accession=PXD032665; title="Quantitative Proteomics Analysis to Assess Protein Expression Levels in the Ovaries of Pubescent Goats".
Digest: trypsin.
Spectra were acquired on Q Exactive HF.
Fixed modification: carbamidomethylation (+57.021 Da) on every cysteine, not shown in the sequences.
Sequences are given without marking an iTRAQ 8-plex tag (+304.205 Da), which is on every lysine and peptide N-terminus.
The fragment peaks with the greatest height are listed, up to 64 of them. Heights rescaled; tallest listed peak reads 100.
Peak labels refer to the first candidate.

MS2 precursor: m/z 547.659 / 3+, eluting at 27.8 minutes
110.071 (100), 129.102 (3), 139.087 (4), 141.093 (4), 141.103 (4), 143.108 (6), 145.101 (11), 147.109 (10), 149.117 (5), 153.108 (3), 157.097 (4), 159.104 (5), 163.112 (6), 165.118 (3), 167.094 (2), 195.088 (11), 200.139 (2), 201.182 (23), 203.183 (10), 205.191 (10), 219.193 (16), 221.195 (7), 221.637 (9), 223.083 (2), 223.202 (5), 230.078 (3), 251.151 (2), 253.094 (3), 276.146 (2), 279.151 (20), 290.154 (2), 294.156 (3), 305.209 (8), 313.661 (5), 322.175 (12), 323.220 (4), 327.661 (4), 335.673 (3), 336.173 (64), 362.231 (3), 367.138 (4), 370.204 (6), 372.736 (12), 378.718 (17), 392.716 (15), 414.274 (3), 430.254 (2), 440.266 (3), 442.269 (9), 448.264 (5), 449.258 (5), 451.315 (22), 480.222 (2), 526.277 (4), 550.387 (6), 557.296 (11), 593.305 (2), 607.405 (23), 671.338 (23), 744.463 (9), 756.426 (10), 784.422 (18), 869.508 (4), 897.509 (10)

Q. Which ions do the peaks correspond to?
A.
451.32: y1
550.39: y2
607.41: y3
744.46: y4
372.74: y4^2+
362.23: y7^3+
442.27: b1
221.64: b1^2+
557.30: b2
279.15: b2^2+
671.34: b3
336.17: b3^2+
784.42: b4
392.72: b4^2+
897.51: b5
449.26: b5^2+
327.66: b3-17^2+
414.27: a1
756.43: a4
869.51: a5
129.10: int(GV-28)
157.10: int(GV)
167.09: int(HG-28)
195.09: int(HG)
251.15: int(LH)
294.16: int(HGV)
110.07: Imm-H
305.21: whole tag

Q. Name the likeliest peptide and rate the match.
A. HDNLLHGVK
Estimated confidence: near certain